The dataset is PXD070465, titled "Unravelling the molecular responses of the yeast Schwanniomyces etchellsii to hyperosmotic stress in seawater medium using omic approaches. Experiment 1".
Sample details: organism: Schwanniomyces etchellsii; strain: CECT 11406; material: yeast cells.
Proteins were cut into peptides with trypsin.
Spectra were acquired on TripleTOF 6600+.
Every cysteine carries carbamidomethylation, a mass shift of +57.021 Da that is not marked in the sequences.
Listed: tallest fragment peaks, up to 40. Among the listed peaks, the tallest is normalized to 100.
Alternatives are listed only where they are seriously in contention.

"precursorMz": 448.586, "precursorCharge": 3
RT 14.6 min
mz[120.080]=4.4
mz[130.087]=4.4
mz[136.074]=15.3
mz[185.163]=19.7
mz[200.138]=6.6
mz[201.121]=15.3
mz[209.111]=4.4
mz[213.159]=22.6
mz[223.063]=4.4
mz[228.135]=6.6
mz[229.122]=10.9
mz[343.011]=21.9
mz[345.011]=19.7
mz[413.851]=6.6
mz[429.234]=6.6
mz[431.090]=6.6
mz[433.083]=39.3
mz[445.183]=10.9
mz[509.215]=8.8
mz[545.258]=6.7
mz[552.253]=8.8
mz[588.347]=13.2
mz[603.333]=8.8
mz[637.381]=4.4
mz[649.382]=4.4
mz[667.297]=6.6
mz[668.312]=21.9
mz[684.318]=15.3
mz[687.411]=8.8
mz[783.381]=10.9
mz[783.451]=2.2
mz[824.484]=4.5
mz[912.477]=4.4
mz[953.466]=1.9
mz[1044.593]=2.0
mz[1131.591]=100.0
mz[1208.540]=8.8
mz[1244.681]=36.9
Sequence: VLSGYHVQITAR 90%
PTMs: none
Molecular formula: C60H98N18O17
Bond coverage: 5 of 11
Neutral mass: 1342.736 Da
Order not fixed by the main ion series: S3-Y5, Q8-R12
Peak labels:
m/z 136.07: immonium Y
m/z 185.16: a2
m/z 200.14: internal VQ-CO
m/z 213.16: b2
m/z 228.14: internal VQ
m/z 445.18: internal SGYH
m/z 588.35: y5
m/z 687.41: y6
m/z 824.48: y7
m/z 1131.59: y10
m/z 1244.68: y11